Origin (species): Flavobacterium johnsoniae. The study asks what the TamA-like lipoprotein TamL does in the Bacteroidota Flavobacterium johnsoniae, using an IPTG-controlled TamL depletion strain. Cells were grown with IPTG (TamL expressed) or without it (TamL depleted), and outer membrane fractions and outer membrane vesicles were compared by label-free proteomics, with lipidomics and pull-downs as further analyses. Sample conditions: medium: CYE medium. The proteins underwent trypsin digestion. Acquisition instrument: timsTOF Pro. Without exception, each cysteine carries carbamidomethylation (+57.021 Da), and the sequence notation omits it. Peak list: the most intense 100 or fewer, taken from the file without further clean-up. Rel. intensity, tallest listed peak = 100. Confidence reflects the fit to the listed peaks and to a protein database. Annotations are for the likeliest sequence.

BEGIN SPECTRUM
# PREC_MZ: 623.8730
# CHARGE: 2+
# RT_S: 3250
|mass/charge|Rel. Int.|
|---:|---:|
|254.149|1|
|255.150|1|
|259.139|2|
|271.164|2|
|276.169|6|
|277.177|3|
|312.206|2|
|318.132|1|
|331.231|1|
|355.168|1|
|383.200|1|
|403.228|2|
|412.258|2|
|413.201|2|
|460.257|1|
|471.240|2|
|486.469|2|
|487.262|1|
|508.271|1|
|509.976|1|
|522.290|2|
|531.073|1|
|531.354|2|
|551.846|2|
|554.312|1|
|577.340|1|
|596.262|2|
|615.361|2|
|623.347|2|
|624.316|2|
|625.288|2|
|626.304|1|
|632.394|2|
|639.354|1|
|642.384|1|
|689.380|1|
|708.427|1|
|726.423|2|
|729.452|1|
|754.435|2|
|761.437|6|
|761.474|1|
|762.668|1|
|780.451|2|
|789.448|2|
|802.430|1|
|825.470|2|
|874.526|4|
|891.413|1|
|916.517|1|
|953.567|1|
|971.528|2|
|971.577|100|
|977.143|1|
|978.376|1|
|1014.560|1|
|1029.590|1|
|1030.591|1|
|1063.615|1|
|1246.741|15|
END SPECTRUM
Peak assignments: 331.231 y3, 531.354 y5, 632.394 y6, 761.437 y7, 874.526 y8, 971.577 y9, 276.169 b2, 615.361 b5, 916.517 b8, 1029.590 b9, 953.567 y9-H2O, 259.139 b2-NH3, 1246.741 precursor, 1030.591 b9 iso1
Leading candidate: FKPLETSLLAK (confidence 99%)
Error: -1.5 ppm
Backbone bonds with an ion: 7 of 10
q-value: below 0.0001
Source protein: NAD(P)-binding domain-containing protein (Fjoh_3938, A5FCX2)
Taxon: Flavobacterium johnsoniae
Order not fixed by the main ion series: F1-K2, S7-L8, A10-K11